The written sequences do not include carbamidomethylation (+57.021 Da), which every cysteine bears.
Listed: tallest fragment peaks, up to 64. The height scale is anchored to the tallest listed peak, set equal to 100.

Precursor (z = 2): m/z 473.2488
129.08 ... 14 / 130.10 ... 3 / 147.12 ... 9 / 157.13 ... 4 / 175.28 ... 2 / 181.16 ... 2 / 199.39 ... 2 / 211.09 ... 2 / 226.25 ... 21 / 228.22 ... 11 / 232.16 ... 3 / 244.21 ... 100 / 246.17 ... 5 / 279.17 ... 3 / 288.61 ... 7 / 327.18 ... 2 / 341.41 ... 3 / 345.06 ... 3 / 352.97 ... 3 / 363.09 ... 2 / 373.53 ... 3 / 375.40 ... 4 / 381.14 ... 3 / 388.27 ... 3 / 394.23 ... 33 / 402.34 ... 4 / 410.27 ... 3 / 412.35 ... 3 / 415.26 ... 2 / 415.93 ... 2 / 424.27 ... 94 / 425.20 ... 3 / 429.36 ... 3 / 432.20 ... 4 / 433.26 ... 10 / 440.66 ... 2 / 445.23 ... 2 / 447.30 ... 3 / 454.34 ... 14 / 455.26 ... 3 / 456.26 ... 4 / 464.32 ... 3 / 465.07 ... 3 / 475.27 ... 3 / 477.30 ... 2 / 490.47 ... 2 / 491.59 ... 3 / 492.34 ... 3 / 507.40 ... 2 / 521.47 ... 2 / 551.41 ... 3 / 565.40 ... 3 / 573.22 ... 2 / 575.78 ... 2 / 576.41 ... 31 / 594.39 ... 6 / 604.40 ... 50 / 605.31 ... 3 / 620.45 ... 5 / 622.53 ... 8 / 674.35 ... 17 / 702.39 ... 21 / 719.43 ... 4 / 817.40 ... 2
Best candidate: RAPS(+79.97)PLPK, probability 70%
Neutral mass: 944.483 Da
Ions assigned: 129.08 a1 or y1-H2O; 147.12 y1; 211.09 b2-NH3; 226.25 y2-H2O; 228.22 b2; 244.21 y2; 394.23 b4-H3PO4; 424.27 precursor-H3PO4++; 454.34 y4; 455.26 y4 M+1; 475.27 b4-NH3; 492.34 b4; 604.40 b6-H3PO4; 605.31 b6-H3PO4 M+1; 620.45 y6-H3PO4; 674.35 a6; 702.39 b6

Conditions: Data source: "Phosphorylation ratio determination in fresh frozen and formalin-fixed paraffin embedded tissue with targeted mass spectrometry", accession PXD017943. Sample origin: Homo sapiens. Note that the instrument was Orbitrap Fusion Lumos. Fragment m/z values are accurate only to about 0.5.